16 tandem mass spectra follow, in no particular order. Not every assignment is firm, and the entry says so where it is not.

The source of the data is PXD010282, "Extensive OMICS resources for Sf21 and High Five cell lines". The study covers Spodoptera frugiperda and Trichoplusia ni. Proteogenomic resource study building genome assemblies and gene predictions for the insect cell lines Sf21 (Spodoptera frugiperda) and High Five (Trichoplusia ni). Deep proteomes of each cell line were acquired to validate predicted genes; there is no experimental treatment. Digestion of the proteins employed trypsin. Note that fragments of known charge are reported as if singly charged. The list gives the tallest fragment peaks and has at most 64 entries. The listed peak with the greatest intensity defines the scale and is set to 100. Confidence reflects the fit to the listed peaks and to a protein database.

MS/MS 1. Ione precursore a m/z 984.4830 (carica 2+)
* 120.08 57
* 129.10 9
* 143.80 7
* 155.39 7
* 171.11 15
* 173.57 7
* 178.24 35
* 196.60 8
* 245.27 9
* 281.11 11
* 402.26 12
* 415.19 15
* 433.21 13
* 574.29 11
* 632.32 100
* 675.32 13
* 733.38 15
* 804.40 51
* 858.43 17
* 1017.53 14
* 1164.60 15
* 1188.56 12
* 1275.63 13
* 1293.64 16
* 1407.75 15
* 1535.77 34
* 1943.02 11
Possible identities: {"TPFSELEFNVATPTDTAK": 0.90}
Peak annotations: 632.32 = y6, 733.38 = y7, 804.40 = y8, 1017.53 = y10, 1164.60 = y11, 1293.64 = y12, 1535.77 = y14, 433.21 = b4, 675.32 = b6, 129.10 = y1-18, 574.29 = y11-17^2, 1275.63 = y12-18, 171.11 = a2, 120.08 = immonium F

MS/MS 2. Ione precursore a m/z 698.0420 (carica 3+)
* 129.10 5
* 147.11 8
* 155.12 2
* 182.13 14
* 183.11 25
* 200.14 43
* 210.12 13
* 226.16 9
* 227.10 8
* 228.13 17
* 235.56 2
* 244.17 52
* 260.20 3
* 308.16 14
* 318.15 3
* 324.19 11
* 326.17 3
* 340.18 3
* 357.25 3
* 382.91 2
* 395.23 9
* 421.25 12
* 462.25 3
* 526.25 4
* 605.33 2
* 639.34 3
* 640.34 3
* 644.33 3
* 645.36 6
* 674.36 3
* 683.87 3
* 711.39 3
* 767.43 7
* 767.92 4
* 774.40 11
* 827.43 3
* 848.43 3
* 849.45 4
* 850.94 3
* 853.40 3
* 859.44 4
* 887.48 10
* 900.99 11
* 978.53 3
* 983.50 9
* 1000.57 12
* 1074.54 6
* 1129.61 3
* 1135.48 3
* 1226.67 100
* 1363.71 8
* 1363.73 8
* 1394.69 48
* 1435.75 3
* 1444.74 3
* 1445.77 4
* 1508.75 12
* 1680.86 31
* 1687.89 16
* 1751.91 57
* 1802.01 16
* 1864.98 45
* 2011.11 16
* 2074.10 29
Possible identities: {"QVIAM[Oxidation]VAHPELIESSNLPK": 0.99}
Peak annotations: 147.11 = y1, 244.17 = y2, 357.25 = y3, 645.36 = y6, 774.40 = y7, 887.48 = y8, 1000.57 = y9, 1129.61 = y10, 1226.67 = y11, 1363.73 = y12, 767.43 = y14^2, 1680.86 = y15, 1751.91 = y16, 1864.98 = y17, 228.13 = b2, 129.10 = y1-18, 226.16 = y2-18, 605.33 = y11-17^2, 210.12 = b2-18, 324.19 = b3-17, 395.23 = b4-17, 640.34 = b6-18, 711.39 = b7-18, 848.43 = b8-18, 1074.54 = b10-18, 859.44 = b16-18^2, 200.14 = a2, 227.10 = int PE, 318.15 = int AM[Oxidation]V

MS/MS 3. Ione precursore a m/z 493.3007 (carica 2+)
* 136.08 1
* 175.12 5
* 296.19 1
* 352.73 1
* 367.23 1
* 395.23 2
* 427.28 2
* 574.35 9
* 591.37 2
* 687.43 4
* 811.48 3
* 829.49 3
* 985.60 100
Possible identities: {"[Gln->pyro-Glu]-QAVIFLRR": 0.90}
Peak annotations: 175.12 = y1, 591.37 = y4, 296.19 = y4^2, 352.73 = y5^2, 395.23 = b4, 811.48 = b7, 427.28 = y3-17, 574.35 = y4-17, 687.43 = y5-17, 367.23 = a4, 985.60 = precursor

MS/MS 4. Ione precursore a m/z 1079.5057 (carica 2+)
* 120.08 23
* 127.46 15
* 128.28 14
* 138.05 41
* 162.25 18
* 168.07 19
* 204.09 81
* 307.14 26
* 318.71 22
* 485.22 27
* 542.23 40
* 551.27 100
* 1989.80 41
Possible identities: {"[Acetyl]-SAFHGFPNLPGPDEVPFC[Carbamidomethyl]K": 0.60}
Peak annotations: 307.14 = y2, 551.27 = y4, 485.22 = b4, 542.23 = b5, 120.08 = immonium F

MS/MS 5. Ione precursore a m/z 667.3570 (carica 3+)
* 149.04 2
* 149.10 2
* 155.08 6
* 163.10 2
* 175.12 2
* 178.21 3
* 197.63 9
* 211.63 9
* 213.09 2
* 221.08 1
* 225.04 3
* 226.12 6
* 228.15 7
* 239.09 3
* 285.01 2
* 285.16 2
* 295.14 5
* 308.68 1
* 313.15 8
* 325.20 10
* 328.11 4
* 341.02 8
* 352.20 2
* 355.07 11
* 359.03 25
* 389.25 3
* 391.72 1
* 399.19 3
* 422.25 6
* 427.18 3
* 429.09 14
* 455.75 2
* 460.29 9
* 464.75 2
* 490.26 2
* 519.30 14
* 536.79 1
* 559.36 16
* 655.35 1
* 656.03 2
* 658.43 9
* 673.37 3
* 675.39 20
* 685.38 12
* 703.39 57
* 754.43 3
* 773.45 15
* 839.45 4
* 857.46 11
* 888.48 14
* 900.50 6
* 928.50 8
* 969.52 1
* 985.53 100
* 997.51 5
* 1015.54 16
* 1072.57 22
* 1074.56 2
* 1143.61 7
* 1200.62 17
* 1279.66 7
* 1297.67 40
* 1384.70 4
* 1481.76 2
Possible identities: {"RAPPPPSPGASPDDVVATLR": 0.99}
Peak annotations: 175.12 = y1, 389.25 = y3, 460.29 = y4, 559.36 = y5, 658.43 = y6, 773.45 = y7, 888.48 = y8, 985.53 = y9, 1072.57 = y10, 536.79 = y10^2, 1143.61 = y11, 1200.62 = y12, 1297.67 = y13, 1384.70 = y14, 1481.76 = y15, 228.15 = b2, 325.20 = b3, 163.10 = b3^2, 422.25 = b4, 211.63 = b4^2, 519.30 = b5, 308.68 = b6^2, 703.39 = b7, 352.20 = b7^2, 857.46 = b9, 928.50 = b10, 464.75 = b10^2, 1015.54 = b11, 1279.66 = y13-18, 685.38 = b7-18, 391.72 = b8-18^2, 839.45 = b9-18, 455.75 = b10-18^2, 997.51 = b11-18, 675.39 = a7, 900.50 = a10, 155.08 = int PG, 213.09 = int PD, 226.12 = int PGA, 313.15 = int SPGA, 328.11 = int PDD, 427.18 = int PDDV

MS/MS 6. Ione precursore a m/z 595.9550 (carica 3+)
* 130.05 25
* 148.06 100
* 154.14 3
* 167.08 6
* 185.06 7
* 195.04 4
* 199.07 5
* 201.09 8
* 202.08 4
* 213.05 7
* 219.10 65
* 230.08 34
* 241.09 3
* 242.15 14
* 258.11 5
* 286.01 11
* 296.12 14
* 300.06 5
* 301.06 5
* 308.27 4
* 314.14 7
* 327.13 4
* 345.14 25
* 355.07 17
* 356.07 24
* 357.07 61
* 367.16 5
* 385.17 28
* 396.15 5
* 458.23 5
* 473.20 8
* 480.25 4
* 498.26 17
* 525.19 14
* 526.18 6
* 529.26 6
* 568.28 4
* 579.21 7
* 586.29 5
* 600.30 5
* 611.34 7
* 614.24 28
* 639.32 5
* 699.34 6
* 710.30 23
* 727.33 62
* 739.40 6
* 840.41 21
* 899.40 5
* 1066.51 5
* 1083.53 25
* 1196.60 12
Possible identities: {"DNPSEALIQSEQIAAAE": 0.90}
Peak annotations: 148.06 = y1, 219.10 = y2, 230.08 = b2, 327.13 = b3, 614.24 = b6, 727.33 = b7, 840.41 = b8, 130.05 = y1-18, 201.09 = y2-18, 213.05 = b2-17, 396.15 = b4-18, 525.19 = b5-18, 526.18 = b5-17, 710.30 = b7-17, 202.08 = a2, 242.15 = int IQ, 258.11 = int EQ, 296.12 = int PSE-18, 314.14 = int PSE, 345.14 = int QSE, 385.17 = int PSEA, 458.23 = int IQSE, 473.20 = int QSEQ, 498.26 = int PSEAL, 611.34 = int PSEALI

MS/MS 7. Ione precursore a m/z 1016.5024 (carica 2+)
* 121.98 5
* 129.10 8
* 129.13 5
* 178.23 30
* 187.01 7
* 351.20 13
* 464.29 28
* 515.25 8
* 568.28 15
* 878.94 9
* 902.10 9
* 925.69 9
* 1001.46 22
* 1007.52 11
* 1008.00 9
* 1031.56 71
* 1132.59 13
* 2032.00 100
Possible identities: {"KEQEGEQATPQNLDLGFK": 0.90}
Peak annotations: 351.20 = y3, 464.29 = y4, 1031.56 = y9, 1132.59 = y10, 515.25 = b4, 1001.46 = b9, 129.10 = y1-18, 878.94 = y16-18^2, 1008.00 = precursor-17^2, 2032.00 = precursor, 568.28 = int PQNLD

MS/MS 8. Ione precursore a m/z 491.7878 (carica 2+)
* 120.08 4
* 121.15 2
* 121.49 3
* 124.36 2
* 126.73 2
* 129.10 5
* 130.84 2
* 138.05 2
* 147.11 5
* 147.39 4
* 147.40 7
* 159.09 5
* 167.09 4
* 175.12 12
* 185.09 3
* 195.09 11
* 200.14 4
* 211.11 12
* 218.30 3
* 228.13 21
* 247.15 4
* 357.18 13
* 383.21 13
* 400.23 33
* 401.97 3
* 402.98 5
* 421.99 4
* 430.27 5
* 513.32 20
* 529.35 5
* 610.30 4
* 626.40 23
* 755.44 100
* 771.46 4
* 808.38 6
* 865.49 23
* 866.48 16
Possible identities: {"VQEIIPQR": 0.99}
Peak annotations: 175.12 = y1, 400.23 = y3, 513.32 = y4, 626.40 = y5, 755.44 = y6, 228.13 = b2, 357.18 = b3, 383.21 = y3-17, 865.49 = y7-18, 866.48 = y7-17, 211.11 = b2-17, 200.14 = a2

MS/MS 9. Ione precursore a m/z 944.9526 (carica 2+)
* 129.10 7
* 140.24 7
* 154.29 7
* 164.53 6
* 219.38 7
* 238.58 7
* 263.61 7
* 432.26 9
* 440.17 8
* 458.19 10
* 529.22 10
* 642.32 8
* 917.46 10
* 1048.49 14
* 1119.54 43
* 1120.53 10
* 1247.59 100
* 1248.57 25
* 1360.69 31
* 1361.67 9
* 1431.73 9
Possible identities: {"ADAEAAIQAMNGQWLGSR": 0.90}
Peak annotations: 432.26 = y4, 917.46 = y8, 1048.49 = y9, 1119.54 = y10, 1247.59 = y11, 1360.69 = y12, 1431.73 = y13, 458.19 = b5, 529.22 = b6, 642.32 = b7, 440.17 = b5-18

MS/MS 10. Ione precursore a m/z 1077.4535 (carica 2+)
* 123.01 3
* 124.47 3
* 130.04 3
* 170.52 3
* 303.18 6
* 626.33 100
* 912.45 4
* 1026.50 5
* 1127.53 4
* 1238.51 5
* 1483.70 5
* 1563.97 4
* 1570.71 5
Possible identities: {"MM[Oxidation]SAM[Oxidation]ANNQTNSSQPPEQR": 0.20, "M[Oxidation]MSAM[Oxidation]ANNQTNSSQPPEQR": 0.20, "M[Oxidation]M[Oxidation]SAMANNQTNSSQPPEQR": 0.20}
Peak annotations for the first candidate: 303.18 = y2, 626.33 = y5, 1570.71 = y14

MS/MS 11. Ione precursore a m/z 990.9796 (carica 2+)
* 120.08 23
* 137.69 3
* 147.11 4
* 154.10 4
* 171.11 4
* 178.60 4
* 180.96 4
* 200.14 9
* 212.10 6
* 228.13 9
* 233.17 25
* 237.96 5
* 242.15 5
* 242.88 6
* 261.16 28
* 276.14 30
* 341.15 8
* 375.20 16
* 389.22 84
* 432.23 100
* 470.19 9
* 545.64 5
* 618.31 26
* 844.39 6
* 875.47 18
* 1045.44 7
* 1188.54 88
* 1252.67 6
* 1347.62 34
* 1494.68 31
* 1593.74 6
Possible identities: {"IFQVFGTPNEETWPGMK": 0.90}
Peak annotations: 147.11 = y1, 432.23 = y4, 618.31 = y5, 1188.54 = y10, 261.16 = b2, 389.22 = b3, 233.17 = a2, 200.14 = int QV-28, 212.10 = int PN, 228.13 = int QV, 276.14 = int FQ, 341.15 = int PNE, 375.20 = int FQV, 470.19 = int PNEE, 120.08 = immonium F

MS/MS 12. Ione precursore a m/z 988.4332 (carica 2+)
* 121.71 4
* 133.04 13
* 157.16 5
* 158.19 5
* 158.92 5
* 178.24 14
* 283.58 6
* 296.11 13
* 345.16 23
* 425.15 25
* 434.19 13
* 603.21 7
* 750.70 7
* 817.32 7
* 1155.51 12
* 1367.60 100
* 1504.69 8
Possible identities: {"ALC[Carbamidomethyl]YTPDGETFTSVGDDK": 0.60}
Peak annotations: 434.19 = y4, 1155.51 = y11, 1367.60 = y13, 345.16 = b3, 425.15 = int C[Carbamidomethyl]YT, 133.04 = immonium C(cam)

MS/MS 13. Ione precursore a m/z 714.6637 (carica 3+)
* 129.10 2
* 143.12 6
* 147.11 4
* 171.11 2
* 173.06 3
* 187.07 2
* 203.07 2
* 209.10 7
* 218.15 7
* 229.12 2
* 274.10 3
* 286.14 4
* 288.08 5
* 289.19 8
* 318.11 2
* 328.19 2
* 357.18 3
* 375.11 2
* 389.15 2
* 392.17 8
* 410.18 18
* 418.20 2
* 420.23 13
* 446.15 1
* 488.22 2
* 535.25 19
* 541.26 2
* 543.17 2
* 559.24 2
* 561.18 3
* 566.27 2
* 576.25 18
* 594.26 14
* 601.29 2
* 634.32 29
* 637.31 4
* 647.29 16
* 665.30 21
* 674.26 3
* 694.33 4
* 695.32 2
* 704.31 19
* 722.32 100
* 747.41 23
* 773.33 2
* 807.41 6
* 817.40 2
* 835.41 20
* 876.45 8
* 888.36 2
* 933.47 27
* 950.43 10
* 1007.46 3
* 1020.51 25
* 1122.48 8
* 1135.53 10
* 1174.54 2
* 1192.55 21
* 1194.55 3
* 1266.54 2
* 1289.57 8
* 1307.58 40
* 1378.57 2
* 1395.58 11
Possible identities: {"HAGGSPSAGIDGDSGEIVDMAAK": 0.99}
Peak annotations: 147.11 = y1, 218.15 = y2, 289.19 = y3, 420.23 = y4, 535.25 = y5, 634.32 = y6, 747.41 = y7, 876.45 = y8, 933.47 = y9, 1020.51 = y10, 1135.53 = y11, 1192.55 = y12, 1307.58 = y13, 209.10 = b2, 410.18 = b5, 594.26 = b7, 665.30 = b8, 722.32 = b9, 835.41 = b10, 418.20 = b10^2, 950.43 = b11, 1007.46 = b12, 1122.48 = b13, 1266.54 = b15, 1395.58 = b16, 129.10 = y1-18, 1174.54 = y12-18, 1289.57 = y13-18, 392.17 = b5-18, 576.25 = b7-18, 647.29 = b8-18, 704.31 = b9-18, 817.40 = b10-18, 566.27 = a7, 637.31 = a8, 694.33 = a9, 807.41 = a10, 143.12 = int GI-28, 171.11 = int GI, 173.06 = int DG, 187.07 = int GE, 203.07 = int DS, 229.12 = int ID, 274.10 = int SGE, 286.14 = int GID, 288.08 = int DGD, 318.11 = int DMA, 328.19 = int IVD, 357.18 = int AGID, 375.11 = int DGDS, 389.15 = int DMAA, 541.26 = int PSAGID

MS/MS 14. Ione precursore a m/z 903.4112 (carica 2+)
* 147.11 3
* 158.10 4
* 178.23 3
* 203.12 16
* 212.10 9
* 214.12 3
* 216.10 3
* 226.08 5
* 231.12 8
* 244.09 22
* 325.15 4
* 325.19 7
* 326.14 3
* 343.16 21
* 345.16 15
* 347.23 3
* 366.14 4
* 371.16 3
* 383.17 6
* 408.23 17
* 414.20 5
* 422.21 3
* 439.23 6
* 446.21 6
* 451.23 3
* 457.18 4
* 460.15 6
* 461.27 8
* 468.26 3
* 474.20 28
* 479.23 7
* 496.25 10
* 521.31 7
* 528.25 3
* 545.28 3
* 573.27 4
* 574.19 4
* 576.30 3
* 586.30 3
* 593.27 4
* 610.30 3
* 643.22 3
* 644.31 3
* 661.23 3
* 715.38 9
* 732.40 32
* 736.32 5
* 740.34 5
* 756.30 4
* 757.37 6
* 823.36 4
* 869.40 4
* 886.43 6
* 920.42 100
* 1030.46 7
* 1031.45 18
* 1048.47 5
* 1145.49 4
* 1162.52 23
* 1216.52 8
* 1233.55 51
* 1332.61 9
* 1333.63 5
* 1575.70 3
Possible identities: {"MVNEVANQPSC[Carbamidomethyl]DNSIK": 0.99}
Peak annotations: 147.11 = y1, 347.23 = y3, 461.27 = y4, 576.30 = y5, 736.32 = y6, 823.36 = y7, 920.42 = y8, 1048.47 = y9, 1162.52 = y10, 1233.55 = y11, 1332.61 = y12, 1575.70 = y14, 231.12 = b2, 345.16 = b3, 474.20 = b4, 573.27 = b5, 644.31 = b6, 1030.46 = y9-18, 1031.45 = y9-17, 1145.49 = y10-17, 1216.52 = y11-17, 457.18 = b4-17, 740.34 = b7-18, 203.12 = a2, 446.21 = a4, 545.28 = a5, 214.12 = int VN, 216.10 = int NE-28, 226.08 = int NE-18, 244.09 = int NE, 325.15 = int VNE-18, 343.16 = int VNE, 414.20 = int NEVA, 460.15 = int PSC[Carbamidomethyl]D, 574.19 = int PSC[Carbamidomethyl]DN

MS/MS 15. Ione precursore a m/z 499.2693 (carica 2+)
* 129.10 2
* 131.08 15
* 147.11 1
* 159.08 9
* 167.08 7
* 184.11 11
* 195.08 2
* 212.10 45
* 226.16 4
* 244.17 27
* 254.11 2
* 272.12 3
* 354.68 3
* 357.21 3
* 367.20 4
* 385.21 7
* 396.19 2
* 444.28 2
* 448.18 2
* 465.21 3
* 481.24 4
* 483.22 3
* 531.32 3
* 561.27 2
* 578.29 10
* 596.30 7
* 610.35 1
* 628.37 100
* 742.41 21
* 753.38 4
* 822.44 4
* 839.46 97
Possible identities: {"SAPNPSSIPK": 0.99}
Peak annotations: 147.11 = y1, 244.17 = y2, 444.28 = y4, 531.32 = y5, 628.37 = y6, 742.41 = y7, 839.46 = y8, 159.08 = b2, 129.10 = y1-18, 226.16 = y2-18, 610.35 = y6-18, 822.44 = y8-17, 131.08 = a2, 184.11 = int PN-28, 212.10 = int PN, 254.11 = int PSS-18, 272.12 = int PSS, 385.21 = int PSSI, 396.19 = int PNPS, 483.22 = int PNPSS, 596.30 = int PNPSSI

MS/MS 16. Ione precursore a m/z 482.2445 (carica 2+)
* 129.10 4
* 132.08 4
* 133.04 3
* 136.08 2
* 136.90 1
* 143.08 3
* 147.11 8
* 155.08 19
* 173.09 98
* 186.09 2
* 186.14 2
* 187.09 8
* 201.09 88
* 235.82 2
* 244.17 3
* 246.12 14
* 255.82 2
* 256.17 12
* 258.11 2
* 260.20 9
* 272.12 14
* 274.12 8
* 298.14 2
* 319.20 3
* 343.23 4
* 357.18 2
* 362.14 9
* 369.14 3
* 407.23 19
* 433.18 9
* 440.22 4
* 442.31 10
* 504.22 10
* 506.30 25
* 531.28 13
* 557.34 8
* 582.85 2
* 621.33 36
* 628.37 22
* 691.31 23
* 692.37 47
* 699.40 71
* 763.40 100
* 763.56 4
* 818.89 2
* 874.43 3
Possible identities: {"AEAADVM[Oxidation]IK": 0.99}
Peak annotations: 147.11 = y1, 260.20 = y2, 407.23 = y3, 506.30 = y4, 621.33 = y5, 692.37 = y6, 763.40 = y7, 201.09 = b2, 272.12 = b3, 129.10 = y1-18, 343.23 = y3-64, 442.31 = y4-64, 628.37 = y6-64, 699.40 = y7-64, 874.43 = y8-18, 173.09 = a2, 143.08 = int AA, 258.11 = int AAD, 357.18 = int AADV, 362.14 = int DVM[Oxidation], 433.18 = int ADVM[Oxidation]